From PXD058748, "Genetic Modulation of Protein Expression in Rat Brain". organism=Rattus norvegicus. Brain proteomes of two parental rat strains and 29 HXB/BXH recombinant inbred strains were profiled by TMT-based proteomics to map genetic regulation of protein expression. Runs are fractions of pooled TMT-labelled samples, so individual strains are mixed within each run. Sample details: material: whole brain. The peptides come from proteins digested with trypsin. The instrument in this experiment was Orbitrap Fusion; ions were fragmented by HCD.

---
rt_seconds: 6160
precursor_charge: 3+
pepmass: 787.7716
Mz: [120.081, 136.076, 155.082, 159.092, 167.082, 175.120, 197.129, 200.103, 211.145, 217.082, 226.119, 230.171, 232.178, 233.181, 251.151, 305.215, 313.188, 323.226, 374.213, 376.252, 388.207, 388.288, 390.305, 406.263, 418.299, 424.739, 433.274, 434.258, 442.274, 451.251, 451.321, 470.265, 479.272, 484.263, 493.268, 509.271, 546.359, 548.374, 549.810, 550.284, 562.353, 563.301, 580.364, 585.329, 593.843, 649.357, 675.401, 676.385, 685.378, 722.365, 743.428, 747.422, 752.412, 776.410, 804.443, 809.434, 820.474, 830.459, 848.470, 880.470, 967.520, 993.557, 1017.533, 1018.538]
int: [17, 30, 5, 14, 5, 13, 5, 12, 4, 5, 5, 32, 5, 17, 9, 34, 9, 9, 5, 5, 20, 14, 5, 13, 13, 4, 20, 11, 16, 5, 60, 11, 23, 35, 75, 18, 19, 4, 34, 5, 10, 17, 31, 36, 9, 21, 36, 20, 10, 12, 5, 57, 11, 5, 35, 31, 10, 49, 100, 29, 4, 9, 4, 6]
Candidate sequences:
  (tmtpro)-EELATHLAQAIAGGDEK(tmtpro) [0.99]
PTMs: a TMTpro tag on the N-terminus and a TMTpro tag on K17 | Formula: C90[13C]14H171N23[15N]4O34 | Mass error: +4.1 ppm | Intensity explained: 60% | Cleavages seen: 15 of 16 | Source protein: Sharpin (Sharpin, Q9EQL9) | Protein positions: 170-186 | Observed mass: 2360.293 Da | Order not shown by the fragments: G14-D15
Annotated peaks:
* 451.321 = y1
* 580.364 = y2
* 752.412 = y4
* 809.434 = y5
* 880.470 = y6
* 993.557 = y7
* 434.258 = b1
* 563.301 = b2
* 676.385 = b3
* 747.422 = b4
* 848.470 = b5
* 493.268 = b6++
* 549.810 = b7++
* 585.329 = b8++
* 649.357 = b9++
* 562.353 = y2-H2O
* 830.459 = b5-H2O
* 967.520 = b6-H2O
* 484.263 = b6-H2O++
* 406.263 = a1
* 820.474 = a5
* 200.103 = int(AQ)
* 251.151 = int(HL)
* 313.188 = int(LAQ)
* 305.215 = cleaved tag